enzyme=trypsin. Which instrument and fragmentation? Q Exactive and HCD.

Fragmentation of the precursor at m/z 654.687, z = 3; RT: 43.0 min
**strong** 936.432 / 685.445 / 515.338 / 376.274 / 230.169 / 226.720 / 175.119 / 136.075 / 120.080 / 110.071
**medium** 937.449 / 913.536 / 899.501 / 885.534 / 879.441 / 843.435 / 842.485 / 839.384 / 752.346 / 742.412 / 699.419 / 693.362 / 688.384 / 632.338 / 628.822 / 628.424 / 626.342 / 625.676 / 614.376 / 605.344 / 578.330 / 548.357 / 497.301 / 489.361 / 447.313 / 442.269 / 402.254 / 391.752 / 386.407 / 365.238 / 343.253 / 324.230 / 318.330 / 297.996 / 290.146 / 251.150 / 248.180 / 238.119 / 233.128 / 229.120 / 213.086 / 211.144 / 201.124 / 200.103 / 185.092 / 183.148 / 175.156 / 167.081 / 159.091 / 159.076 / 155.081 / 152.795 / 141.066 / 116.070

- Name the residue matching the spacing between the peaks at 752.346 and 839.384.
  The distance between the peaks is 87.038, which fits the residue mass of serine (S), 87.032.

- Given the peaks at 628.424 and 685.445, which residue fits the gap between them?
  A difference of 57.021 is observed; it matches glycine (G), residue mass 57.021.

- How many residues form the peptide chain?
  Peptide length = 16 residues.

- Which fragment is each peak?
  175.119 -> y1 +R, 290.146 -> y2 +D, 752.346 -> y6, 839.384 -> y7 +S, 936.432 -> y8 +P, 402.254 -> b2 +[+229.1629]-AT, 515.338 -> b3 +L, 628.424 -> b4 +I, 685.445 -> b5 +G, 913.536 -> b7 +PM, 885.534 -> a7, 136.075 -> imm. Y, 230.169 -> whole tag, 937.449 -> y8 iso1

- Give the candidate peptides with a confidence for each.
  [+229.1629]-ATLIGPMIPSAYLDDR
Probability correct: 99%

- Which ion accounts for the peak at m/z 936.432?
  The ion y8 gives the peak at m/z 936.432; it corresponds to the last 8 residues (PSAYLDDR), charge 1+.

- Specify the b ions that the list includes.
  b2, b3, b4, b5 and b7.

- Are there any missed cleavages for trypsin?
  None present.

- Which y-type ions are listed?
  y1, y2, y6, y7 and y8.